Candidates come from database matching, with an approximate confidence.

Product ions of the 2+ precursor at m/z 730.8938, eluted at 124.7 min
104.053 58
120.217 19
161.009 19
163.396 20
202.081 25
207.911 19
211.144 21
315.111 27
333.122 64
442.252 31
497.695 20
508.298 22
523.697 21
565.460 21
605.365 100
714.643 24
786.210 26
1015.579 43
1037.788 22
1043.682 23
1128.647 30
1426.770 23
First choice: NSMLPEAIPIFTK, strong, 90%
Calculated monoisotopic mass: 1459.7745 Da | Mass error: -1.0 ppm | Bonds covered: 4 of 12 | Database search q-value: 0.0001 | Precursor neutral mass: 1459.773 Da | Order taken from the database: N1-S2, P5-I8, P9-K13
Explained peaks:
mz,ion
605.365,y5+
333.122,b3+
104.053,imm(M)
1015.579,y9+
1128.647,y10+
315.111,b3-H2O+
202.081,b2+
508.298,y9++
211.144,int LP

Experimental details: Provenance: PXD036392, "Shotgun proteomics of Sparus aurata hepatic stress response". Sample: Sparus aurata. Sample details: material: liver; trial: net handling; time: 45 days. The digestion used trypsin. Analysis was carried out on Q Exactive.